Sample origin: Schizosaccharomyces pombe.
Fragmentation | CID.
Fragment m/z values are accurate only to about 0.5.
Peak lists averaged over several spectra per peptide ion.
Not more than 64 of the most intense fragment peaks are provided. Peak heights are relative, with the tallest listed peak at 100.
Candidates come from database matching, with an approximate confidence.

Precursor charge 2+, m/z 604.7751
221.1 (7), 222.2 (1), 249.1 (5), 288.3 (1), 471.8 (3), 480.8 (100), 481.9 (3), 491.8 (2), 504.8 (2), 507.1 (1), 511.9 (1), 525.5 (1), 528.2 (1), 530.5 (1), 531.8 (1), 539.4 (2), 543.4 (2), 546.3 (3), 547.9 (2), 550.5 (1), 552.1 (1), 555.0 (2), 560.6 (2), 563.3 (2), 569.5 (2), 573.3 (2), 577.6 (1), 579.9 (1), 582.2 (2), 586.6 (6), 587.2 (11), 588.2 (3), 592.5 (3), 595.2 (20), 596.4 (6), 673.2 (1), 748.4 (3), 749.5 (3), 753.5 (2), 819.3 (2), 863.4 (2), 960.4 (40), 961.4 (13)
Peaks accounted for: 546.3 -> y4 | 748.4 -> y6 +SD | 960.4 -> y8 +PD | 480.8 -> y8^2+ | 249.1 -> b2 +TF | 471.8 -> y8-H2O^2+ | 221.1 -> a2 | 961.4 -> y8 13C
Top hit: TFPDSDEELR 0.99
PTMs: none; Chemical formula: C51H77N13O21; Share of listed intensity explained: 64%; Bond coverage: 3 of 9; Taxon: Schizosaccharomyces pombe; Stretches of unproven order: T1-F2, P3-D4, S5-D6, E7-R10